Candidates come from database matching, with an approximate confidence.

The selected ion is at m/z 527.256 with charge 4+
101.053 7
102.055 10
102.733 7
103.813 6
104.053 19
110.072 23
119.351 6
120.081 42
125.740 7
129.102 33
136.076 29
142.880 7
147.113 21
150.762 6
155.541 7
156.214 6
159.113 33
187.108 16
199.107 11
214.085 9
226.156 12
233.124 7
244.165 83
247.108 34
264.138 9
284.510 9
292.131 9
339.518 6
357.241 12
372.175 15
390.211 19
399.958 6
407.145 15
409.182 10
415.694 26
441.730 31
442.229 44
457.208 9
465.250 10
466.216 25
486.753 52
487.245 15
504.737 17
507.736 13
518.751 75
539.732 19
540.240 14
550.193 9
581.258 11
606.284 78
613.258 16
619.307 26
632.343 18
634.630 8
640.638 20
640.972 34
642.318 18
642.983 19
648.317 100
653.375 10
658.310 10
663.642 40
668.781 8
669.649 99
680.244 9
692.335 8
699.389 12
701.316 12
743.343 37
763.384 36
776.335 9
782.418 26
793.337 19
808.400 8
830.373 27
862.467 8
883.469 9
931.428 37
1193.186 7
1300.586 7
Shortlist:
1) VSLRAPQEFM[+15.9949]TSHSEAGSR	near certain, 99%
PTMs: oxidation on M10
Elemental formula: C87H140N28O31S
Cleavages seen: 9 of 18
Source protein: ADP-dependent glucokinase (ADPGK, Q9BRR6)
Residues: 425-443
Measured neutral mass: 2104.995 Da
Labelled peaks: 102.055 immonium E, 104.053 immonium M, 110.072 immonium H, 120.081 immonium F, 159.113 a2+, 187.108 b2+, 372.175 y7++, 390.211 y4+, 409.182 y11+++, 415.694 y8++, 457.208 y9-H2O++, 466.216 y9++, 507.736 y10-CH4SO++, 539.732 y10++, 606.284 y6+, 613.258 y11++, 640.638 y17+++, 640.972 y17+++ 13C, 668.781 y12-H2O++, 669.649 y18+++, 743.343 y7+, 830.373 y8+, 931.428 y9+

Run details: Source organism: Homo sapiens. For digestion, trypsin was used. Precursor fragmentation: HCD.